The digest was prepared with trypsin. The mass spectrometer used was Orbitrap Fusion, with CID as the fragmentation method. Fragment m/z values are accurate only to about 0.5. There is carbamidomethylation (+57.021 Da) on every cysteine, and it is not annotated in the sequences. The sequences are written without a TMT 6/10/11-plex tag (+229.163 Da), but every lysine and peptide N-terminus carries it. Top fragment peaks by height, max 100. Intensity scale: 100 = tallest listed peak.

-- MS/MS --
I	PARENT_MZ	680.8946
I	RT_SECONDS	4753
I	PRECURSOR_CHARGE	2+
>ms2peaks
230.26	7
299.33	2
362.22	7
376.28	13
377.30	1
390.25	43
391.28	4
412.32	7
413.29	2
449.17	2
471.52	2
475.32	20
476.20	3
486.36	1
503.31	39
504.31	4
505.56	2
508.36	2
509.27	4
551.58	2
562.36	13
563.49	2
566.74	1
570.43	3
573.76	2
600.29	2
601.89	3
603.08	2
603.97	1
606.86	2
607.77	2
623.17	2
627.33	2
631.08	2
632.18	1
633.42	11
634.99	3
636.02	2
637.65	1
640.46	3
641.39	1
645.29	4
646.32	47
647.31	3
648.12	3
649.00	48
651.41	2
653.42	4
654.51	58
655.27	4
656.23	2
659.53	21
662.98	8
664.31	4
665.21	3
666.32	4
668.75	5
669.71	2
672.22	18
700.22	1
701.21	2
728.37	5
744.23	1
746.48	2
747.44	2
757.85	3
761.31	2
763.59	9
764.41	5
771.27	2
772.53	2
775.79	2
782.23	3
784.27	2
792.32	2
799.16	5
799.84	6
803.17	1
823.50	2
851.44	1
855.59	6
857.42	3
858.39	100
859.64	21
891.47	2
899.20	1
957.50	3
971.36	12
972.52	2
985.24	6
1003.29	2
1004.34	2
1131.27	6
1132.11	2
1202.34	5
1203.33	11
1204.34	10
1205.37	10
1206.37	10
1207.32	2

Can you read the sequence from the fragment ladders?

At charge 2+, a precursor m/z of 680.8946 gives a neutral mass of 1359.775 Da.

y series (read from the C-terminus; start 19.018, water plus a proton):
y1 376.28: +357.26 = K(+229.16)
y2 562.36: +186.08 = W
y3 633.42: +71.06 = A
y5 858.39: +224.97 = a gap consistent with P + Q
Step from the final y ion to the whole peptide (MH+): 502.39 = a gap consistent with C(+57.02) + L/I, or S + W, after taking off the terminal +229.16

Take a proton (1.007) as the start and read the b series from the N-terminus:
b1 390.25: +389.24 = C(+57.02) with the terminal +229.16
b2 503.31: +113.06 = L/I
b4 728.37: +225.06 = a gap consistent with P + Q
Taking water and the last b ion from MH+ leaves 614.40 = a gap, left open

That gives CL(225.06 Da)AWK; these steps do not settle the rest. Each L may be isoleucine.

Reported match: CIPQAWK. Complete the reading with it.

PQ weighs 225.111, for the gap of 225.06.
Peptide mass: 1359.774 Da (calculated).

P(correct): 0.99
Ions assigned: a1 362.22 | y1 376.28 | y1 isotope 377.30 | b1 390.25 | b1 isotope 391.28 | a2 475.32 | b2 503.31 | b2 isotope 504.31 | y2 562.36 | y2 isotope 563.49 | y3 633.42 | parent-H2O²⁺ 672.22 | b4 728.37 | y5 858.39 | a6 957.50